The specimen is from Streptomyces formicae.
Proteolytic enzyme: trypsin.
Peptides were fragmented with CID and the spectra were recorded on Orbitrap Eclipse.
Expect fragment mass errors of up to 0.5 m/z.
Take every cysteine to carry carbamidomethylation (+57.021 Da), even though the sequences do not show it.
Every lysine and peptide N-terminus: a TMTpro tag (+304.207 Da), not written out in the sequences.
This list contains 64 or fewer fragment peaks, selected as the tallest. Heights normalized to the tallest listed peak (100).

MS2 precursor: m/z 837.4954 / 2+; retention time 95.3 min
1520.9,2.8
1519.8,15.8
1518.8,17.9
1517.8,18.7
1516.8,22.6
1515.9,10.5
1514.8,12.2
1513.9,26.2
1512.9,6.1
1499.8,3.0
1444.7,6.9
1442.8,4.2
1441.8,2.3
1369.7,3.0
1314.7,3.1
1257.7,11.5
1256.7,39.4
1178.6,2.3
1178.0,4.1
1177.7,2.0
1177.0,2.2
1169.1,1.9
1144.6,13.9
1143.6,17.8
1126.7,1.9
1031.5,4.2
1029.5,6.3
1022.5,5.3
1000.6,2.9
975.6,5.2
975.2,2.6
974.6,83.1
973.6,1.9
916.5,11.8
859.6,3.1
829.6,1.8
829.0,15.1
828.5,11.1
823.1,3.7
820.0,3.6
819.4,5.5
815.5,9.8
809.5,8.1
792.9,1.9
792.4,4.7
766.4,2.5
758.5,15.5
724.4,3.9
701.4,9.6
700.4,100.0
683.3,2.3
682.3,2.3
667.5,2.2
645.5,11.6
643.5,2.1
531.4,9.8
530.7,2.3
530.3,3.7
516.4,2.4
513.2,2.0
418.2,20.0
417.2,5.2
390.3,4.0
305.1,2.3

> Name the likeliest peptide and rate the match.
LLNLTDGLLGQGR
P(correct): 0.99
Not ruled out: none found

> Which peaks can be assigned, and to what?
* 417.2 = y4
* 530.3 = y5
* 643.5 = y6
* 700.4 = y7
* 815.5 = y8
* 916.5 = y9
* 1029.5 = y10
* 1143.6 = y11
* 1256.7 = y12
* 418.2 = b1
* 531.4 = b2
* 645.5 = b3
* 758.5 = b4
* 859.6 = b5
* 974.6 = b6
* 1031.5 = b7
* 1314.7 = b10
* 1442.8 = b11
* 1499.8 = b12
* 682.3 = y7-18
* 683.3 = y7-17
* 390.3 = a1
* 828.5 = prec-18^2
* 701.4 = y7 13C

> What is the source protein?
Putative ATPase (KY5_1602, A0A291Q4D4), residues 280 to 292; number of other genes with the same peptide: 1.

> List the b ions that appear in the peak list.
b1, b2, b3, b4, b5, b6, b7, b10, b11 and b12.

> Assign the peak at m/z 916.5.
mz=916.5; ion=y9; description=the last 9 residues (TDGLLGQGR), charge 1+

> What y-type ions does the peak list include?
y4, y5, y6, y7, y8, y9, y10, y11 and y12.